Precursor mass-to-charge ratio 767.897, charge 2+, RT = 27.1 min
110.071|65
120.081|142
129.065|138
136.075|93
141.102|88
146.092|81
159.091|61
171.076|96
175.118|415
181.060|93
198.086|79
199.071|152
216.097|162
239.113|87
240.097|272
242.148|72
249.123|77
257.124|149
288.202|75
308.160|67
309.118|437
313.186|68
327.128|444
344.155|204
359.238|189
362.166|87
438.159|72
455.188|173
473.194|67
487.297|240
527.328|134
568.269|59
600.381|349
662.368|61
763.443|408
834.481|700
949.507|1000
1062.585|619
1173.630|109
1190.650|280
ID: ESQQLDAYLQALR
Estimated confidence: near certain, 99%
Modified residues: none
Theoretical neutral mass: 1533.7787 Da
Measured neutral mass: 1533.779 Da
Fragment annotation:
110.071|65 = ?
120.081|142 = ?
129.065|138 = ?
136.075|93 = immonium Y
141.102|88 = ?
146.092|81 = ?
159.091|61 = ?
171.076|96 = ?
175.118|415 = y1
181.060|93 = ?
198.086|79 = int. SQ-H2O
199.071|152 = b2-H2O
216.097|162 = int. SQ
239.113|87 = ?
240.097|272 = ?
242.148|72 = int. QL
249.123|77 = ?
257.124|149 = int. QQ
288.202|75 = y2
308.160|67 = ?
309.118|437 = ?
313.186|68 = int. LQA
327.128|444 = b3-H2O
344.155|204 = int. SQQ
359.238|189 = y3
362.166|87 = ?
438.159|72 = ?
455.188|173 = b4-H2O
473.194|67 = b4
487.297|240 = y4
527.328|134 = ?
568.269|59 = b5-H2O
600.381|349 = y5
662.368|61 = ?
763.443|408 = y6
834.481|700 = y7
949.507|1000 = y8
1062.585|619 = y9
1173.630|109 = y10-NH3
1190.650|280 = y10

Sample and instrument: Protease: trypsin. The fragments were produced by HCD.